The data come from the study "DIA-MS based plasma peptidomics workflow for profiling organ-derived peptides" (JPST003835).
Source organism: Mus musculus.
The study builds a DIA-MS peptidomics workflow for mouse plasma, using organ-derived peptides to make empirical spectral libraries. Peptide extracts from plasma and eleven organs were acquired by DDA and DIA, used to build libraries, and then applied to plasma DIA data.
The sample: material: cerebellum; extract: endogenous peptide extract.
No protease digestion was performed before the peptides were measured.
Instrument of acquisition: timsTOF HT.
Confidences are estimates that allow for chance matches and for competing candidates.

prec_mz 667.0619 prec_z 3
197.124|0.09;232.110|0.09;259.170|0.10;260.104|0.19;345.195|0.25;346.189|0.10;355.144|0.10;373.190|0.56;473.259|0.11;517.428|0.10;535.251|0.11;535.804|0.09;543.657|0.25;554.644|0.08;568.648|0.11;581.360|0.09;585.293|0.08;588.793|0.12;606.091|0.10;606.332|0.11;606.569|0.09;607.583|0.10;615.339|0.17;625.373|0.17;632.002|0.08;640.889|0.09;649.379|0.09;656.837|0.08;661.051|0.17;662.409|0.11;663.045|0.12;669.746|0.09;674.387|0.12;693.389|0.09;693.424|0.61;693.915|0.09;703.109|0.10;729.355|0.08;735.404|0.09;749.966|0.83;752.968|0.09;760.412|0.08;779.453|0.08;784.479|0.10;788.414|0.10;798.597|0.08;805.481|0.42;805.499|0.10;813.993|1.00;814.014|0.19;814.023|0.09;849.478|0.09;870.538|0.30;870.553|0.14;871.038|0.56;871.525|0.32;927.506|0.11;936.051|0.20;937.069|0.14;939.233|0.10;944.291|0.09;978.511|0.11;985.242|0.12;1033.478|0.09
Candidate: GAMLQIEALQEVLKKLKS
Certainty: 90%
Not ruled out: nothing close
Calculated mass: 1998.1547 Da; Error: +4.6 ppm; Protein: Cocaine- and amphetamine-regulated transcript protein (Cartpt, P56388); Protein positions: 62-79; Residues the ladder does not order: G1-A2, E7-L9, Q10-S18
Annotation: a3 232.11; b3 260.10; a4 345.20; b4 373.19; p-H2O^3+ 661.05; y12^2+ 693.42; y13^2+ 749.97; y14-NH3^2+ 805.48; y14^2+ 813.99; y15^2+ 870.54; y15^2+ iso1 871.04; b9 927.51; y16^2+ 936.05